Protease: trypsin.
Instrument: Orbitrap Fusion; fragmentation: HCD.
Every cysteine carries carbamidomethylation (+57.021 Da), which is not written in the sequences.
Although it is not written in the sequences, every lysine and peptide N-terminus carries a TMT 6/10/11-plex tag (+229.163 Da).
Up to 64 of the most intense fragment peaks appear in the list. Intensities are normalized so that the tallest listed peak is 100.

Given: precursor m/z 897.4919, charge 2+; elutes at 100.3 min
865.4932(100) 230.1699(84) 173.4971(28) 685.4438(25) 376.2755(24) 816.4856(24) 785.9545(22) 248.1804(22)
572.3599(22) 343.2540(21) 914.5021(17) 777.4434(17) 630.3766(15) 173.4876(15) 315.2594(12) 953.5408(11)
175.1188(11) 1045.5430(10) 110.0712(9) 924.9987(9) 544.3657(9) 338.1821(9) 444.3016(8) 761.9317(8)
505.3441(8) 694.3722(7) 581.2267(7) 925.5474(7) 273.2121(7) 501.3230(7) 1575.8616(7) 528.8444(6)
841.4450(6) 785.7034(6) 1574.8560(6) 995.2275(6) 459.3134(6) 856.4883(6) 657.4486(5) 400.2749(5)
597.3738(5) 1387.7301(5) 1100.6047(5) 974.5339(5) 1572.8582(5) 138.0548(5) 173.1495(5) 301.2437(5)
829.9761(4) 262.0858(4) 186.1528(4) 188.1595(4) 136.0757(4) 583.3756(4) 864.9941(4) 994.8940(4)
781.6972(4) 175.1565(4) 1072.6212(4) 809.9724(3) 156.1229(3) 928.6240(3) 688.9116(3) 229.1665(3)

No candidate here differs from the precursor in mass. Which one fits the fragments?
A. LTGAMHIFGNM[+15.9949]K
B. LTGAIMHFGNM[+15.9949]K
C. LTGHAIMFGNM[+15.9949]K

B - LTGAIMHFGNM[+15.9949]K. Matched fragment ions of the b and y series: 9 for A, 11 for B and 8 for C.

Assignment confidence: firm
Annotated peaks: {"imm. H": 110.0712, "tag ion": 230.1699, "a1": 315.2594, "b1": 343.2540, "y1": 376.2755, "b2": 444.3016, "y2-CH4SO": 459.3134, "b3": 501.3230, "a4": 544.3657, "b4": 572.3599, "y4-CH4SO": 630.3766, "a5": 657.4486, "b5": 685.4438, "y4": 694.3722, "y5-CH4SO": 777.4434, "b6": 816.4856, "y5": 841.4450, "prec-CH4SO(2+)": 865.4932, "y6-CH4SO": 914.5021, "a7": 925.5474, "b7": 953.5408, "y7-CH4SO": 1045.5430, "a8": 1072.6212, "b8": 1100.6047, "y11-CH4SO": 1387.7301}